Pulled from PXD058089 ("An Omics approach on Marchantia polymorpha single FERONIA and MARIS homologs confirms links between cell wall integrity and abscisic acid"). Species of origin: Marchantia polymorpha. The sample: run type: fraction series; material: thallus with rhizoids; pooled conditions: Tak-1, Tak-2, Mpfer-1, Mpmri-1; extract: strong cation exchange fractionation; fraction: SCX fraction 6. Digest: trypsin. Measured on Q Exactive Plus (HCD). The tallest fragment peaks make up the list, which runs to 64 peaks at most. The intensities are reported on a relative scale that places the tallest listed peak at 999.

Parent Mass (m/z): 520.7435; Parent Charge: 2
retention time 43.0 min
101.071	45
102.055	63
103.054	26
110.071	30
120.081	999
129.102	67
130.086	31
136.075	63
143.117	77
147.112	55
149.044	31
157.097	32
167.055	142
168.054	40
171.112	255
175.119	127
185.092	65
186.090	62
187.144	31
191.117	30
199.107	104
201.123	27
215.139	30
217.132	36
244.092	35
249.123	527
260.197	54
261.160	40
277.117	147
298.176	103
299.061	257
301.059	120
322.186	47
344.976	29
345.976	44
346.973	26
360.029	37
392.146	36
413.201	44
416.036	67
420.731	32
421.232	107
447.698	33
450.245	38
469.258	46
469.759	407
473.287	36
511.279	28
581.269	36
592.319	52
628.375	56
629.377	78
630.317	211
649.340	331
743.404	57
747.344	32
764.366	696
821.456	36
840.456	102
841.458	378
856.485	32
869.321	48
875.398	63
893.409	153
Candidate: FEDGAAQFR (confident)
Mods: none; Elemental formula: C46H65N13O15; Calculated mass: 1039.4723 Da; Matched intensity: 47%; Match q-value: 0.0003; Organism: Marchantia polymorpha; Precursor neutral mass: 1039.472 Da
Fragment ions:
101.071	45 Q immonium
102.055	63 E immonium
103.054	26 unassigned
110.071	30 unassigned
120.081	999 F immonium
129.102	67 unassigned
130.086	31 unassigned
136.075	63 unassigned
143.117	77 unassigned
147.112	55 unassigned
149.044	31 unassigned
157.097	32 unassigned
167.055	142 unassigned
168.054	40 unassigned
171.112	255 unassigned
175.119	127 y1
185.092	65 unassigned
186.090	62 unassigned
187.144	31 unassigned
191.117	30 unassigned
199.107	104 unassigned
201.123	27 unassigned
215.139	30 unassigned
217.132	36 unassigned
244.092	35 internal-DGA
249.123	527 a2
260.197	54 unassigned
261.160	40 unassigned
277.117	147 b2
298.176	103 unassigned
299.061	257 unassigned
301.059	120 unassigned
322.186	47 y2
344.976	29 unassigned
345.976	44 unassigned
346.973	26 unassigned
360.029	37 unassigned
392.146	36 b3
413.201	44 unassigned
416.036	67 unassigned
420.731	32 unassigned
421.232	107 unassigned
447.698	33 unassigned
450.245	38 y3
469.258	46 unassigned
469.759	407 unassigned
473.287	36 unassigned
511.279	28 unassigned
581.269	36 unassigned
592.319	52 y5
628.375	56 unassigned
629.377	78 unassigned
630.317	211 unassigned
649.340	331 y6
743.404	57 unassigned
747.344	32 y7-17
764.366	696 y7
821.456	36 unassigned
840.456	102 unassigned
841.458	378 unassigned
856.485	32 unassigned
869.321	48 unassigned
875.398	63 y8-18
893.409	153 y8